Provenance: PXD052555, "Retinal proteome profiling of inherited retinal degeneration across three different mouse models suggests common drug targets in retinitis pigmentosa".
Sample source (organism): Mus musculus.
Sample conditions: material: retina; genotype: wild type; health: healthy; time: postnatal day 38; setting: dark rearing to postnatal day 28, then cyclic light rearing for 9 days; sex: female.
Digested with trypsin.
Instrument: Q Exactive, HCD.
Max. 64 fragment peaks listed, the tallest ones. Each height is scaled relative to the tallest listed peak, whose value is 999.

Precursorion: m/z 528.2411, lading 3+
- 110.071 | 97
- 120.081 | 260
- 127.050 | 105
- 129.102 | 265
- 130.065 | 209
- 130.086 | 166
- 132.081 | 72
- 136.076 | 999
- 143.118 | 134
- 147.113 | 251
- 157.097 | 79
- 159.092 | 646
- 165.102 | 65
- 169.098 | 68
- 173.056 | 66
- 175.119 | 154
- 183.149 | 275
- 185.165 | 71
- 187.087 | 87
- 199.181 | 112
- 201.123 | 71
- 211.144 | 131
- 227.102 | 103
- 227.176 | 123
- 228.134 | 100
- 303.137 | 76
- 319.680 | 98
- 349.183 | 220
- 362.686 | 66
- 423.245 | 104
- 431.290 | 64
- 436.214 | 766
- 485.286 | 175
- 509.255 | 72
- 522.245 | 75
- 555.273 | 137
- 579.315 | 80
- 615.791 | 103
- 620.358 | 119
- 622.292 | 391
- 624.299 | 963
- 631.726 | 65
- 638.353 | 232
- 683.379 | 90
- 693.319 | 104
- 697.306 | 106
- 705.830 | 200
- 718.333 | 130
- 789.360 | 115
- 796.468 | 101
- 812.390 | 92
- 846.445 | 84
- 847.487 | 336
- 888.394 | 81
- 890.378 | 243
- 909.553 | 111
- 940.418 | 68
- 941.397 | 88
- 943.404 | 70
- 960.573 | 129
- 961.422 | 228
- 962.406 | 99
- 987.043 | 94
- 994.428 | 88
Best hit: GDYPRWDAWSSSR
Match probability: 99%
Competing matches: none in contention
Modified residues: none; Elemental formula: C70H95N21O22; Theoretical neutral mass: 1581.6961 Da; Precursor error: +3.4 ppm; Intensity explained: 47%; Protein's organism: Mus musculus; Precursor neutral mass: 1581.701 Da; Stretches of unproven order: G1-D2, P4-R5, W6-D7
Interpreted peaks:
  136.076 Y immonium
  159.092 W immonium
  173.056 b(2)
  175.119 y(1)
  303.137 y(5)-NH3(2+)
  349.183 y(3)
  436.214 y(4)
  615.791 y(10)-NH3(2+)
  622.292 y(5)
  624.299 y(10)(2+)
  705.830 y(11)(2+)
  890.378 b(7)
  943.404 b(8)-H2O
  961.422 b(8)
  994.428 y(8)